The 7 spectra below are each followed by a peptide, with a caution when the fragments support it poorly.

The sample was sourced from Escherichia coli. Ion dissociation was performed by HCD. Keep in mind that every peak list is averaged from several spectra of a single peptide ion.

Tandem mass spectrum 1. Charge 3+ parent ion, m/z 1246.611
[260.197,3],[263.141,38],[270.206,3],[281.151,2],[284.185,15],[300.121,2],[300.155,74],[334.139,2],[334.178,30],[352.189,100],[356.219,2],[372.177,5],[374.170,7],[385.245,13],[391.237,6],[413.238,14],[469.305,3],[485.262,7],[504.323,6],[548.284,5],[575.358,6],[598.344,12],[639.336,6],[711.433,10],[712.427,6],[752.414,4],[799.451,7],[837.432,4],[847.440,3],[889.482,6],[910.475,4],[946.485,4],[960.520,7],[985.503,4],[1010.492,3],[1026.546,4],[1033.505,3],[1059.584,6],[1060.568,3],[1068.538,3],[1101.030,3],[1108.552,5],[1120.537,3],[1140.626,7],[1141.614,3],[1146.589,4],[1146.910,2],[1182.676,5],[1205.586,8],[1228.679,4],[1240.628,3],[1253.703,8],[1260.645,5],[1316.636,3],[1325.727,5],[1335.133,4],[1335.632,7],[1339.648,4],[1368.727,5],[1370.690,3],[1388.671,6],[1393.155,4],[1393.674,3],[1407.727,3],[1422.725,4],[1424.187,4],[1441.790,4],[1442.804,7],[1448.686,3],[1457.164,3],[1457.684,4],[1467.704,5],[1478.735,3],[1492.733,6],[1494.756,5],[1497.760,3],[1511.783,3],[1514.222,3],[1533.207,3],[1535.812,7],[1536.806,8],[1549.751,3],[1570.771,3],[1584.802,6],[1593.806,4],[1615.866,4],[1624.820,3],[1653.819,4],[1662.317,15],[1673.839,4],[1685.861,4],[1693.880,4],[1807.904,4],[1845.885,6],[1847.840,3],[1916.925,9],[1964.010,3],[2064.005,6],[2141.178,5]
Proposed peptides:
1. VAEIPELHAVSEFIHFAC[Carbamidomethyl]TSEDIN[Deamidated]N[Deamidated]LSHALMLK (99%)
Monoisotopic mass: 3736.8117 Da
Organism: Escherichia coli
Order not fixed by the main ion series: V1-E3, P5-E6, S11-F13, H15-F16, C18-E21, D22-L26, L32-K33
Peak assignments: [(260.197, "y2"), (391.237, "y3"), (504.323, "y4"), (575.358, "y5"), (712.427, "y6"), (799.451, "y7"), (1370.690, "y12"), (1847.840, "y16"), (1146.910, "y30^3"), (300.155, "b3"), (413.238, "b4"), (639.336, "b6"), (752.414, "b7"), (889.482, "b8"), (960.520, "b9"), (1059.584, "b10"), (1422.725, "b13"), (1535.812, "b14"), (910.475, "b16^2"), (385.245, "a4"), (1240.628, "precursor-H2O^3"), (548.284, "int. PELHA"), (1536.806, "b14 isotope")]

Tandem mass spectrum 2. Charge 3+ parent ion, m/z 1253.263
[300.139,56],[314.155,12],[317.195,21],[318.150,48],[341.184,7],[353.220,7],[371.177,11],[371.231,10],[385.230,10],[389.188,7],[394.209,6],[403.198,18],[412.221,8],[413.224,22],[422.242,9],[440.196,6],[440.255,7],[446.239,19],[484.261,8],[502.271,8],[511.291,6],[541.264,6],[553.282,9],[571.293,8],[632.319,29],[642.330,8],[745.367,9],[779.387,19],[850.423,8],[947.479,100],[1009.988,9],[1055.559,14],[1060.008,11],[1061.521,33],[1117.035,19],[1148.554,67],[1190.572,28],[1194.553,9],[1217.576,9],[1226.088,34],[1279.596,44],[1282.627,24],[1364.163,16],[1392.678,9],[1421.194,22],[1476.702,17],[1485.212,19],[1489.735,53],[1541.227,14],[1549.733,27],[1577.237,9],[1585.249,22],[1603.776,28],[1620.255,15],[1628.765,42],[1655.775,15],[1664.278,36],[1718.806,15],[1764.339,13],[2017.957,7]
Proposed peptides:
1. VMSIASAEQNYLAFNTGNKDNPLMSNPAFWEAAR (99%)
Monoisotopic mass: 3756.7665 Da
Order not fixed by the main ion series: V1-M2, G17-K19, A32-R34
Peak assignments: [(317.195, "y3"), (446.239, "y4"), (632.319, "y5"), (779.387, "y6"), (850.423, "y7"), (947.479, "y8"), (1061.521, "y9"), (1148.554, "y10"), (1279.596, "y11"), (1392.678, "y12"), (1489.735, "y13"), (745.367, "y13^2"), (1603.776, "y14"), (1718.806, "y15"), (2017.957, "y18"), (1060.008, "y19^2"), (1117.035, "y20^2"), (1190.572, "y21^2"), (1226.088, "y22^2"), (1282.627, "y23^2"), (1364.163, "y24^2"), (1421.194, "y25^2"), (1485.212, "y26^2"), (1549.733, "y27^2"), (1585.249, "y28^2"), (1628.765, "y29^2"), (1664.278, "y30^2"), (1764.339, "y32^2"), (318.150, "b3"), (502.271, "b5"), (1194.553, "b11"), (1217.576, "y22-NH3^2"), (1476.702, "y26-NH3^2"), (1541.227, "y27-NH3^2"), (1620.255, "y29-NH3^2"), (1655.775, "y30-NH3^2"), (300.139, "b3-H2O"), (413.224, "b4-H2O"), (484.261, "b5-H2O"), (571.293, "b6-H2O"), (642.330, "b7-H2O"), (403.198, "int. MSIA")]

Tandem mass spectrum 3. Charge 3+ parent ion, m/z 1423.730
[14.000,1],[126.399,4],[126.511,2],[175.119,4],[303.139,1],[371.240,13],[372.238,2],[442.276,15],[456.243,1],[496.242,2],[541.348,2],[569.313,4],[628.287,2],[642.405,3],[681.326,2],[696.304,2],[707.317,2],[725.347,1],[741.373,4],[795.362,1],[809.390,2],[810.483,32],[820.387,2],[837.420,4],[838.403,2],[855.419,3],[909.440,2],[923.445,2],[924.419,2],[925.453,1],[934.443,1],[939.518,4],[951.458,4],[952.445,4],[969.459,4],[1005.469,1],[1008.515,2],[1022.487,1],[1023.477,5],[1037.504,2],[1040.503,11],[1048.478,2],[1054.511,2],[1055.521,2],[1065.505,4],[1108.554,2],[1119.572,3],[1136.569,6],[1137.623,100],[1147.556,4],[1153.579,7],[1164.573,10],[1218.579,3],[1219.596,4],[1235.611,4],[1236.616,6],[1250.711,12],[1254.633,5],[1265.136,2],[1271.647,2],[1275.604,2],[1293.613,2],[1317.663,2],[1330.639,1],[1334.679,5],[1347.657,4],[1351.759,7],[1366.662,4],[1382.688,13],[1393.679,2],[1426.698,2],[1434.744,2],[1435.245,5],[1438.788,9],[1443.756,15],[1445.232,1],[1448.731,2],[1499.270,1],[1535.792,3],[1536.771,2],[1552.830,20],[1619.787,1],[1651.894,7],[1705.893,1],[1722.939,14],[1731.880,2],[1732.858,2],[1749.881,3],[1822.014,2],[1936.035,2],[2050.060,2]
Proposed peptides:
1. VEVQGDLNNALTQPQNQQQLN[Deamidated]NVAVNSTLPTEPATVAPVR (45%)
2. VEVQGDLNNALTQPQN[Deamidated]QQQLNNVAVNSTLPTEPATVAPVR (40%)
3. VEVQGDLNNALTQPQNQQQLNN[Deamidated]VAVNSTLPTEPATVAPVR (10%)
The peaks do not settle the modification site.
Organism: Escherichia coli
Peak assignments (first sequence): [(175.119, "y1"), (371.240, "y3"), (442.276, "y4"), (541.348, "y5"), (810.483, "y8"), (939.518, "y9"), (1137.623, "y11"), (569.313, "y11^2"), (1250.711, "y12"), (1351.759, "y13"), (1438.788, "y14"), (1552.830, "y15"), (1651.894, "y16"), (1722.939, "y17"), (1822.014, "y18"), (1936.035, "y19"), (456.243, "b4"), (628.287, "b6"), (741.373, "b7"), (855.419, "b8"), (969.459, "b9"), (1040.503, "b10"), (1153.579, "b11"), (1254.633, "b12"), (1382.688, "b13"), (1535.792, "y15-NH3"), (1705.893, "y17-NH3"), (1435.245, "y27-H2O^2"), (1499.270, "y28-H2O^2"), (496.242, "b5-NH3"), (837.420, "b8-H2O"), (838.403, "b8-NH3"), (951.458, "b9-H2O"), (952.445, "b9-NH3"), (1022.487, "b10-H2O"), (1023.477, "b10-NH3"), (1136.569, "b11-NH3"), (1236.616, "b12-H2O"), (372.238, "y3 isotope"), (1536.771, "y15-NH3 isotope")]

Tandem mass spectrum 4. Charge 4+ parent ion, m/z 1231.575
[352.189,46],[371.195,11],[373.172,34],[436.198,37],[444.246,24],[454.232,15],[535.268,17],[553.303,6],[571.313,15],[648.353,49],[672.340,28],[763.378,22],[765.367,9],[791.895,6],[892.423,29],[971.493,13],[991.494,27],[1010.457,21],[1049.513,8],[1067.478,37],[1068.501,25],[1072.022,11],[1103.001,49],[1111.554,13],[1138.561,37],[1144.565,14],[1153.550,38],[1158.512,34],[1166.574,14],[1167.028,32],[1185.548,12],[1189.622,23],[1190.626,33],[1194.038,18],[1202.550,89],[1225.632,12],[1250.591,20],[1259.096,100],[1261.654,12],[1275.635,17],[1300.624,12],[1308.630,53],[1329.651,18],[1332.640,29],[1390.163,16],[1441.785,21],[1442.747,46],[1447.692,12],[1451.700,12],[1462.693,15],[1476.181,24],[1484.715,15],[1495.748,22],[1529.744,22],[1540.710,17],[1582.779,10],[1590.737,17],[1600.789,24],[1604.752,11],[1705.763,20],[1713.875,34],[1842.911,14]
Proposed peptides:
1. VTDGVVTDEIHYLSAIEEGNYVIAQAN[Deamidated]SN[Deamidated]LDEEGHFVEDLVTC[Carbamidomethyl]R (80%)
2. VTDGVVTDEIHYLSAIEEGN[Deamidated]YVIAQAN[Deamidated]SNLDEEGHFVEDLVTC[Carbamidomethyl]R (15%)
The peaks do not settle the modification site.
Organism: Escherichia coli
Peak assignments (first sequence): [(436.198, "y3"), (535.268, "y4"), (648.353, "y5"), (763.378, "y6"), (892.423, "y7"), (991.494, "y8"), (1138.561, "y9"), (1275.635, "y10"), (1332.640, "y11"), (1590.737, "y13"), (1705.763, "y14"), (1451.700, "y38^3"), (1484.715, "y39^3"), (373.172, "b4"), (571.313, "b6"), (1166.574, "b11"), (1329.651, "b12"), (1442.747, "b13"), (1529.744, "b14"), (765.367, "b14^2"), (1600.789, "b15"), (1713.875, "b16"), (1842.911, "b17"), (1072.022, "b20^2"), (1153.550, "b21^2"), (1495.748, "b28^2"), (1300.624, "y23-H2O^2"), (454.232, "b5-H2O"), (553.303, "b6-H2O"), (1582.779, "b15-H2O"), (791.895, "b15-H2O^2"), (1144.565, "b21-H2O^2"), (371.195, "int. DGVV")]

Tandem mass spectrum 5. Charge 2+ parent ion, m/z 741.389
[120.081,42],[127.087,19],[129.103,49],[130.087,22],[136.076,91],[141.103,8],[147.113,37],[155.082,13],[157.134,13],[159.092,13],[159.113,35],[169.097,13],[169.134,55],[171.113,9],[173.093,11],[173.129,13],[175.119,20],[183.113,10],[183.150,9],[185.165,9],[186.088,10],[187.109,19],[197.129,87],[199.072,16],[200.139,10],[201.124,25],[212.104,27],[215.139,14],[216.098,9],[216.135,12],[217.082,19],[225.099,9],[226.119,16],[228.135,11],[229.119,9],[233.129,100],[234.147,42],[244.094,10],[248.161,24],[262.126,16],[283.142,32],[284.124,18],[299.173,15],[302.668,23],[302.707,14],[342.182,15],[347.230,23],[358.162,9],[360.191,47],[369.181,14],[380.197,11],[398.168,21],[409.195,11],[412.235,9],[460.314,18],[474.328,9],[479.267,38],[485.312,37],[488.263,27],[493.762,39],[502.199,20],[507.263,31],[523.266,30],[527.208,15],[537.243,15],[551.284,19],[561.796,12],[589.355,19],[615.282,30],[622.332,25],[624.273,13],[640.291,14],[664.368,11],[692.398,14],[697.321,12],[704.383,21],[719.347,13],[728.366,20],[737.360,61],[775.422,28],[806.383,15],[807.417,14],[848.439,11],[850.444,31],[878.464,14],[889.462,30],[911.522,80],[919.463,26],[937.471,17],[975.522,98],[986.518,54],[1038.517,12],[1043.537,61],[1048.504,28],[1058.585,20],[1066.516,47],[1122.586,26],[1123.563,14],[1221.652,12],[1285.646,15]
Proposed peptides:
1. VPYFPADAM[Oxidation]LITK (99%)
Monoisotopic mass: 1480.7636 Da
Order not fixed by the main ion series: V1-P2, A8-M9
Peak assignments: [(147.113, "y1"), (248.161, "y2"), (474.328, "y4"), (692.398, "y6"), (807.417, "y7"), (878.464, "y8"), (975.522, "y9"), (488.263, "y9^2"), (1122.586, "y10"), (561.796, "y10^2"), (1285.646, "y11"), (197.129, "b2"), (360.191, "b3"), (507.263, "b4"), (129.103, "y1-H2O"), (130.087, "y1-NH3"), (911.522, "y9-CH4SO"), (1058.585, "y10-CH4SO"), (1221.652, "y11-CH4SO"), (342.182, "b3-H2O"), (169.134, "a2"), (479.267, "a4"), (284.124, "int. PAD"), (502.199, "int. PADAM[Oxidation]"), (615.282, "int. PADAM[Oxidation]L"), (120.081, "F immonium"), (136.076, "Y immonium")]

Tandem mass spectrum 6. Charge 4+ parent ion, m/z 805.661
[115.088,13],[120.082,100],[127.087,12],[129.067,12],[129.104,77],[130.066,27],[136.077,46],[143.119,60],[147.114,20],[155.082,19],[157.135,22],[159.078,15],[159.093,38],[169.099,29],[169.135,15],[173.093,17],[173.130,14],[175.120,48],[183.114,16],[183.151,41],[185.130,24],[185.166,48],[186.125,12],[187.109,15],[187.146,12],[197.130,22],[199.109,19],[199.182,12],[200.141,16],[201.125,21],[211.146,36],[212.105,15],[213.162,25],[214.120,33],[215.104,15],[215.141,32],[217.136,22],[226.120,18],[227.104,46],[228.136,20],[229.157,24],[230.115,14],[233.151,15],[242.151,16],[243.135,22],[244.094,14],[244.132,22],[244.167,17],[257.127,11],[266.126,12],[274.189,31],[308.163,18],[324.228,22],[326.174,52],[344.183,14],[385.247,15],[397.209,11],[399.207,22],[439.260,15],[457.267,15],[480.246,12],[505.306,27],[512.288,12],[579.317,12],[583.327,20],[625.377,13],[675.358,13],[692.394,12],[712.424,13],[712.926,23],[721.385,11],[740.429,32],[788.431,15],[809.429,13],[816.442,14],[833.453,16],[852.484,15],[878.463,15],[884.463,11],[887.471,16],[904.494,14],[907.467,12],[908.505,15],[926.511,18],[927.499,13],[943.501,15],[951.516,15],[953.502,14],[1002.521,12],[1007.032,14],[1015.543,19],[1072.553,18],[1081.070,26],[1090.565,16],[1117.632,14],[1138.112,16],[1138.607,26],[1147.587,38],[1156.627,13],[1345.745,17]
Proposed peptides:
1. VDGGAVANN[Deamidated]FLMQFQSDILGTRVERPEVR (45%)
2. VDGGAVAN[Deamidated]NFLMQFQSDILGTRVERPEVR (45%)
The peaks do not settle the modification site.
Organism: Escherichia coli
Peak assignments (first sequence): [(175.120, "y1"), (274.189, "y2"), (712.926, "y12^2"), (951.516, "y16^2"), (1015.543, "y17^2"), (1081.070, "y18^2"), (1002.521, "y27^3"), (215.104, "b2"), (907.467, "b25^3"), (512.288, "y8-NH3^2"), (1007.032, "y17-NH3^2"), (1072.553, "y18-NH3^2"), (187.109, "a2"), (244.132, "a3"), (120.082, "F immonium")]

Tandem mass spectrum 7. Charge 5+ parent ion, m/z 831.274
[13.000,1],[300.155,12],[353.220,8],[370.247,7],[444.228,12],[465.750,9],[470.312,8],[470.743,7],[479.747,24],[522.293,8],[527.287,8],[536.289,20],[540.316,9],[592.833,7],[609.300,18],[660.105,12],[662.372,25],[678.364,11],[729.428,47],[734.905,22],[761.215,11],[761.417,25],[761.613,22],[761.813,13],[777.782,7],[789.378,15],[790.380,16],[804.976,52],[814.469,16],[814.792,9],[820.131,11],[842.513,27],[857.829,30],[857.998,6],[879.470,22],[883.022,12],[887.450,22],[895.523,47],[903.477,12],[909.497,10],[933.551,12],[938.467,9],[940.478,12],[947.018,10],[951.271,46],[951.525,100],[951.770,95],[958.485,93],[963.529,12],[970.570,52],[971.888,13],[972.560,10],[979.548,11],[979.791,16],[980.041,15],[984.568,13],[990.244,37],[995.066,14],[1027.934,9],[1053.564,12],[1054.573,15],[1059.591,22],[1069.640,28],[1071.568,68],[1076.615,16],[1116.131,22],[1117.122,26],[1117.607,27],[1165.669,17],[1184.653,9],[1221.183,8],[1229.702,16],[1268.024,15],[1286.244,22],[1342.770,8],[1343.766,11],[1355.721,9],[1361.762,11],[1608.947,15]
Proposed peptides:
1. VGSKIDTEGALLGNIILQVLESHGVPTVNKVQLGTTPVVR (99%)
Monoisotopic mass: 4151.3318 Da
Organism: Escherichia coli
Order not fixed by the main ion series: V1-G9, G13-N14, S22-H23, G24-V25, P26-K30, G34-T36, P37-R40
Peak assignments: [(470.312, "y4"), (729.428, "y7"), (842.513, "y8"), (970.570, "y9"), (1069.640, "y10"), (1608.947, "y15"), (804.976, "y15^2"), (883.022, "y17^2"), (995.066, "y19^2"), (1059.591, "y20^2"), (1116.131, "y21^2"), (1165.669, "y22^2"), (1229.702, "y23^2"), (820.131, "y23^3"), (1286.244, "y24^2"), (857.829, "y24^3"), (1342.770, "y25^2"), (895.523, "y25^3"), (990.244, "y28^3"), (1027.934, "y29^3"), (887.450, "b9"), (444.228, "b9^2"), (958.485, "b10"), (479.747, "b10^2"), (1071.568, "b11"), (536.289, "b11^2"), (1184.653, "b12"), (592.833, "b12^2"), (1355.721, "b14"), (678.364, "b14^2"), (734.905, "b15^2"), (1221.183, "y23-NH3^2"), (940.478, "b10-H2O"), (470.743, "b10-H2O^2"), (1053.564, "b11-H2O"), (527.287, "b11-H2O^2"), (1117.122, "b22-H2O^2"), (300.155, "int. TTP"), (540.316, "int. PTVNK"), (1054.573, "b11-H2O isotope"), (1117.607, "b22-H2O^2 isotope")]